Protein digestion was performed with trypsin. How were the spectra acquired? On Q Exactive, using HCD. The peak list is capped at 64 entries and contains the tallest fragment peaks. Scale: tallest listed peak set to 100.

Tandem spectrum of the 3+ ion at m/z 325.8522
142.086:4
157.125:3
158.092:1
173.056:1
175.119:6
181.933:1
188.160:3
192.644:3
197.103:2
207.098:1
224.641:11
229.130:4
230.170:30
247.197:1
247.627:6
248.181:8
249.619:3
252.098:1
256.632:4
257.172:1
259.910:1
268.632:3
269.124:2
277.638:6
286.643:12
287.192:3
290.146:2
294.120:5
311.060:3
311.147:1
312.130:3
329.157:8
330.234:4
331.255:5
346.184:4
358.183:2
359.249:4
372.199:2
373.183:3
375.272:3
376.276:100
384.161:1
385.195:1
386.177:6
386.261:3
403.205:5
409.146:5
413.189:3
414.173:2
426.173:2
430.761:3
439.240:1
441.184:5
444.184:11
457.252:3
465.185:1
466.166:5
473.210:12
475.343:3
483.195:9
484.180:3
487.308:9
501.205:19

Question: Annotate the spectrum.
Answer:
376.276 → y1 +K(tmt)
475.343 → y2 +V
430.761 → y6²⁺
173.056 → b2 +DG
329.157 → b3 +R
444.184 → b4 +D
501.205 → b5 +G
359.249 → y1-NH3
311.147 → b3-H2O
312.130 → b3-NH3
426.173 → b4-H2O
483.195 → b5-H2O
484.180 → b5-NH3
473.210 → a5
386.177 → internal GRDG
230.170 → tag ion

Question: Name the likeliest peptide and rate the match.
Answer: DGRDGVK(tmt)
Probability: 0.99
Other contenders: none

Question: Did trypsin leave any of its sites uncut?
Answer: Total missed: 1 (after R3).

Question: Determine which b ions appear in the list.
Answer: b2, b3, b4 and b5.

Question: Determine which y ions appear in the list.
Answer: y1, y2 and y6.

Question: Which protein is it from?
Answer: Pulmonary surfactant-associated protein A2 (SFTPA2, Q8IWL1), residues 45 to 51.